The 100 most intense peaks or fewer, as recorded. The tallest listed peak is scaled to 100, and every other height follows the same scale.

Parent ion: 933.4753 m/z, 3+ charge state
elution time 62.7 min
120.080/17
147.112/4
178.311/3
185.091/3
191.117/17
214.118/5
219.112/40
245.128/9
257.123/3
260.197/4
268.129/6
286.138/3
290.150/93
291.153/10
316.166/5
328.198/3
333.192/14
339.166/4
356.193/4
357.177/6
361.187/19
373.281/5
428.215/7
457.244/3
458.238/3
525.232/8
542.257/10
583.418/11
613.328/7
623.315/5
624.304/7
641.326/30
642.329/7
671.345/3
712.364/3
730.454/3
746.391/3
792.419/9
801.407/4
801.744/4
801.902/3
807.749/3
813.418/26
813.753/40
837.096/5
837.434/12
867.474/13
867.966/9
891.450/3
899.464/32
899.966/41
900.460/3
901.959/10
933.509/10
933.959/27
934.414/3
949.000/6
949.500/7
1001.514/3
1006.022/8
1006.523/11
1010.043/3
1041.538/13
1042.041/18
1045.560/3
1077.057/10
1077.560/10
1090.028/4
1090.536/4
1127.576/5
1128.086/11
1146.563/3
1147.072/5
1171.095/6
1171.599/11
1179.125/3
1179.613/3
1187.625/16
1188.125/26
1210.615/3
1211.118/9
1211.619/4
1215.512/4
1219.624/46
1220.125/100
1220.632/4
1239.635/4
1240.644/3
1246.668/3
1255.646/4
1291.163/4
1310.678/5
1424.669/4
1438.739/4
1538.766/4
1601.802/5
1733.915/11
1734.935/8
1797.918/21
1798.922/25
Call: FAAAPSTAANVPVYQANEEHM[Oxidation]PILIK - confident
Calculated monoisotopic mass: 2797.4109 Da; Share of listed intensity explained: 71%; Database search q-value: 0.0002; Neutral mass: 2797.404 Da; Order not fixed by the main ion series: F1-A2, P12-V13, N17-H20, P22-I23
Peak labels: 1220.13 (y22++ M+1) | 290.15 (b3) | 1219.62 (y22++) | 899.97 (y15++ M+1) | 219.11 (b2) | 899.46 (y15++) | 1188.13 (y22-CH4SO++ M+1) | 1798.92 (y15 M+1) | 1797.92 (y15) | 361.19 (b4) | 1042.04 (y18++ M+1) | 120.08 (Imm-F) | 191.12 (a2) | 1187.63 (y22-CH4SO++) | 333.19 (a4) | 1041.54 (y18++) | 837.43 (y23+++ M+1) | 1128.09 (y20++ M+1) | 1006.52 (y17++ M+1) | 1171.60 (y21++ M+1) | 1733.92 (y15-CH4SO) | 583.42 (y5) | 542.26 (int(PSTAAN)) | 1077.06 (y19++) | 1077.56 (y19++ M+1) | 291.15 (b3 M+1) | 1211.12 (y22-NH3++) | 1006.02 (y17++) | 949.50 (y16++ M+1) | 428.22 (int(PSTAA)) | 357.18 (int(APST)) | 268.13 (int(PST-H2O)) | 1171.10 (y21++) | 949.00 (y16++) | 1310.68 (y11) | 214.12 (int(NV)) | 1127.58 (y20++) | 373.28 (y3) | 1601.80 (y13) | 837.10 (y23+++) | 147.11 (y1) | 1211.62 (y22-NH3++ M+1) | 356.19 (int(AANV)) | 1239.64 (y10) | 260.20 (y2) | 1438.74 (y12) | 801.41 (y13++) | 1220.63 (y22++ M+2) | 1001.51 (b11) | 730.45 (y6) | 1210.62 (y22-H2O++) | 801.90 (y13++ M+1) | 900.46 (y15++ M+2) | 185.09 (int(PS)) | 286.14 (int(PST)) | 257.12 (int(AAN)) | 458.24 (b5) | 1240.64 (y10 M+1)

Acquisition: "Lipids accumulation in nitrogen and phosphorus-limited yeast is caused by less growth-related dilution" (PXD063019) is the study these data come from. Species in the dataset: Yarrowia lipolytica and Rhodotorula toruloides. The sample: strain: IFO0880; material: cells; method: label-free data-dependent acquisition, Orbitrap Fusion Lumos. Digested with trypsin. Fragmentation type: HCD.